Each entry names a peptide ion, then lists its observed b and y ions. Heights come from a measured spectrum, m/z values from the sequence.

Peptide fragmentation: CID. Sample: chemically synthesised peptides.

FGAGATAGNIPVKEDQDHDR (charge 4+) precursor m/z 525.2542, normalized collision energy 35
175.119	2	y1
181.415	1	y4^3
205.097	19	b2
214.106	1	y3^2
224.102	1	y5^3
262.444	1	y6^3
271.620	1	y4^2
276.134	10	b3
290.146	1	y2
305.458	2	y7^3
333.156	4	b4
335.649	2	y5^2
348.156	1	y8^3
381.179	1	y9^3
393.162	3	y6^2
404.193	12	b5
413.530	16	y10^3
427.205	2	y3
451.225	2	y11^3
457.684	2	y7^2
489.239	3	y12^3
505.241	4	b6
508.246	30	y13^3
542.232	2	y4
565.608	100	y15^3
571.265	1	y9^2
576.278	3	b7
592.825	1	b13^2
608.294	25	y17^3
619.792	44	y10^2
641.966	2	b19^3
657.346	3	b14^2
670.290	2	y5
676.334	3	y11^2
714.859	2	b15^2
733.355	5	y12^2
747.342	5	b9
761.866	23	y13^2
785.317	1	y6
797.384	16	y14^2
836.402	1	b17^2
847.908	10	y15^2
860.426	2	b10
883.427	1	y16^2
911.938	1	y17^2
914.360	1	y7
947.456	1	y18^2
957.479	1	b11
962.445	1	b19^2
1042.455	1	y8
1056.547	1	b12
1238.576	1	y10

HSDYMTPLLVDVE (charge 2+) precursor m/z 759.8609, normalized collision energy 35
225.098	1	b2
247.129	5	y2
340.125	1	b3
362.156	17	y3
368.142	1	b6^2
461.224	13	y4
473.210	2	b8^2
503.188	4	b4
529.752	16	b9^2
574.308	9	y5
579.287	28	b10^2
634.229	15	b5
636.800	21	b11^2
686.334	100	b12^2
687.392	10	y6
735.277	42	b6
784.445	29	y7
832.329	2	b7
885.493	11	y8
945.413	13	b8
1016.533	3	y9
1058.498	29	b9
1157.566	61	b10
1179.597	2	y10
1272.593	24	b11
1294.624	1	y11
1371.661	5	b12

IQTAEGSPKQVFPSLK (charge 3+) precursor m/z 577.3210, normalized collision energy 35
222.644	1	y4^2
242.150	7	b2
260.197	1	y2
296.179	1	y5^2
343.198	1	b3
347.229	1	y3
409.742	1	y7^2
414.235	1	b4
444.282	1	y4
456.743	1	b9^2
473.790	1	y8^2
520.772	1	b10^2
522.316	1	y9^2
543.277	1	b5
565.832	39	y10^2
591.350	1	y5
594.343	4	y11^2
600.299	1	b6
643.841	1	b12^2
658.864	3	y12^2
687.331	1	b7
690.419	1	y6
692.367	1	b13^2
694.383	11	y13^2
735.883	13	b14^2
744.906	100	y14^2
784.384	1	b8
808.936	9	y15^2
818.477	1	y7
912.479	1	b9
946.572	1	y8
1040.537	1	b10
1043.625	1	y9
1139.605	1	b11
1187.678	1	y11
1316.721	1	y12

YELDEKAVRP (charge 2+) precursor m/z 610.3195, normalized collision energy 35
272.172	13	y2
285.690	1	y5^2
293.113	37	b2
350.211	10	y6^2
371.240	11	y3
389.685	1	b6^2
406.197	11	b3
407.725	9	y7^2
425.203	1	b7^2
442.277	33	y4
464.267	88	y8^2
521.224	15	b4
528.788	17	y9^2
552.788	100	b9^2
570.372	33	y5
650.267	8	b5
699.415	40	y6
778.362	6	b6
814.442	41	y7
849.399	8	b7
927.526	42	y8
948.467	12	b8
1056.568	1	y9
1104.568	3	b9

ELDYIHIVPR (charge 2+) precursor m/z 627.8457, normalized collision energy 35
243.134	2	b2
272.172	33	y2
311.195	11	y5^2
358.161	8	b3
367.737	4	y6^2
371.240	56	y3
386.187	1	b6^2
442.729	1	b7^2
449.269	20	y7^2
484.324	40	y4
492.263	1	b8^2
506.782	31	y8^2
521.224	20	b4
540.790	1	b9^2
563.324	16	y9^2
621.383	100	y5
634.308	2	b5
734.467	31	y6
771.367	20	b6
884.451	41	b7
897.531	14	y7
983.520	35	b8
1012.557	18	y8
1080.572	1	b9
1125.641	1	y9